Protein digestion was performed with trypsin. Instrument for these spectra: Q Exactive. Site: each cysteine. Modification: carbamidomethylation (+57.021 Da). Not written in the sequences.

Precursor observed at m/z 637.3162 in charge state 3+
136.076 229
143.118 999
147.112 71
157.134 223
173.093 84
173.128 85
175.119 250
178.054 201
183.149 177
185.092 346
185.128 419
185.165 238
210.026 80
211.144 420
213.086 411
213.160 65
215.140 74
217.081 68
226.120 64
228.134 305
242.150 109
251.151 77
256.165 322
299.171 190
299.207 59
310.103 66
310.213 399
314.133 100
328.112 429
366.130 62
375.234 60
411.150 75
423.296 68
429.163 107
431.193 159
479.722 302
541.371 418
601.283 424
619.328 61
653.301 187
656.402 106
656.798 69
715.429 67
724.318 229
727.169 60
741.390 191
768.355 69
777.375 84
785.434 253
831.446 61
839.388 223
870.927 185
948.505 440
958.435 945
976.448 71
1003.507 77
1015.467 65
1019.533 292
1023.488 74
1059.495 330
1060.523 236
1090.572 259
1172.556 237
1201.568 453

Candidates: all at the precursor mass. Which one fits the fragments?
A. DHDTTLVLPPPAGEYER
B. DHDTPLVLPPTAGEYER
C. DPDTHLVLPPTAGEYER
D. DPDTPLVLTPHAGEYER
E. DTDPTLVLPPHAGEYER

D
Matched b and y ions: 4 for A, 3 for B, 7 for C, 12 for D and 9 for E.

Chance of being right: 0.99
Matched peaks: {"958.435": "y8+", "328.112": "b3+", "213.086": "b2+", "310.213": "int. PLV", "185.092": "a2+", "1059.495": "y9+", "479.722": "y8++", "175.119": "y1+", "1172.556": "y10+", "136.076": "immonium Y", "724.318": "y6+", "741.390": "y13++", "653.301": "y5+", "431.193": "y7++", "429.163": "b4+", "314.133": "int. PDT", "411.150": "b4-H2O+", "423.296": "int. PLVL", "310.103": "b3-H2O+"}